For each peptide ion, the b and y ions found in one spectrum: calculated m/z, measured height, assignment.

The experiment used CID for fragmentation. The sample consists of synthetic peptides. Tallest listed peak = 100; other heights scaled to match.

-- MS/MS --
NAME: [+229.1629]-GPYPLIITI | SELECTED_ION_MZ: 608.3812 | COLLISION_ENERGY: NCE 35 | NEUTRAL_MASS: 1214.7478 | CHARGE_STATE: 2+
233.150   42 <y2>; 346.234   21 <y3>; 459.318   12 <y4>
547.308   25 <b3>; 572.402   25 <y5>; 669.455   12 <y6>
757.445   12 <b5>; 870.529   75 <b6>; 983.613   100 <b7>

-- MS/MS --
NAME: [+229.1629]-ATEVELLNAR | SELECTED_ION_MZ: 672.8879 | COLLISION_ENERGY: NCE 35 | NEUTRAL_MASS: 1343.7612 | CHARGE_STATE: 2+
246.156   4 <y2>; 301.207   21 <b1>; 358.208   4 <y6^2>
360.199   4 <y3>; 402.255   11 <b2>; 473.283   8 <y4>
531.298   46 <b3>; 586.367   79 <y5>; 630.366   26 <b4>
715.410   20 <y6>; 759.409   100 <b5>; 814.478   43 <y7>
872.493   57 <b6>; 943.521   18 <y8>; 985.577   29 <b7>
1044.568   44 <y9>; 1099.620   17 <b8>; 1170.657   21 <b9>

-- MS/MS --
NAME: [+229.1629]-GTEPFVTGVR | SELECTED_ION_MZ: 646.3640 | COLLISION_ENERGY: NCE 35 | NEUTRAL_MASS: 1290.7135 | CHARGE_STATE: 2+
287.192   5 <b1>; 331.209   3 <y3>; 388.239   11 <b2>
432.257   6 <y4>; 517.282   72 <b3>; 531.325   4 <y5>
614.335   6 <b4>; 678.393   1 <y6>; 761.403   33 <b5>
775.446   100 <y7>; 860.472   34 <b6>; 904.489   10 <y8>
961.519   17 <b7>; 1005.536   9 <y9>; 1018.541   22 <b8>
1117.609   26 <b9>